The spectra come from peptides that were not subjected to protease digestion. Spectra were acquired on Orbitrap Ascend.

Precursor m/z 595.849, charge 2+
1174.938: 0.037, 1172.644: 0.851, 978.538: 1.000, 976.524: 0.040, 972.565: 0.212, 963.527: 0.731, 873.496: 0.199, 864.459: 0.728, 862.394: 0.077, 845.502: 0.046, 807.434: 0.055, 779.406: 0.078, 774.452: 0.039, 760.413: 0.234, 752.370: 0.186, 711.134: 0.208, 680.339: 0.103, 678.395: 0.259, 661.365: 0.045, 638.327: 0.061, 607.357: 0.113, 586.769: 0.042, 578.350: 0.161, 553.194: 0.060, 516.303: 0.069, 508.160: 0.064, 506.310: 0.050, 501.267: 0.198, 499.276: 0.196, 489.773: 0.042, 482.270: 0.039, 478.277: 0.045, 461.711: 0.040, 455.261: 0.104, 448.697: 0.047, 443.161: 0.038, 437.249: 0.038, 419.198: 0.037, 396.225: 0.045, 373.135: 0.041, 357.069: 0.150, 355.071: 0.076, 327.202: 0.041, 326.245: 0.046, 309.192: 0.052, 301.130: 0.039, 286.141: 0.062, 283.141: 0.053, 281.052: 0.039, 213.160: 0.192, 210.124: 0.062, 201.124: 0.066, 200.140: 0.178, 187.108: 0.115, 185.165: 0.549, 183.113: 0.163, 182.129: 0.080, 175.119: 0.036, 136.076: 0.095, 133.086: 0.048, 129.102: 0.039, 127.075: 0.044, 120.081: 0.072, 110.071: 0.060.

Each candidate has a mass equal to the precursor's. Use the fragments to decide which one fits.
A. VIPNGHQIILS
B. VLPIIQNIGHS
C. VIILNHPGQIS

VIILNHPGQIS (C). Ion types: b and y; matched: 4 for A, 3 for B and 8 for C.

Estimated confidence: confident, 99%
Peak labels: 501.27 is y5 | 638.33 is y6 | 752.37 is y7 | 978.54 is y9 | 489.77 is y9^2 | 213.16 is b2 | 326.25 is b3 | 972.57 is b9 | 201.12 is y2-H2O | 478.28 is b9-NH3^2 | 185.17 is a2 | 283.14 is internal-PGQ | 396.23 is internal-PGQI | 110.07 is imm H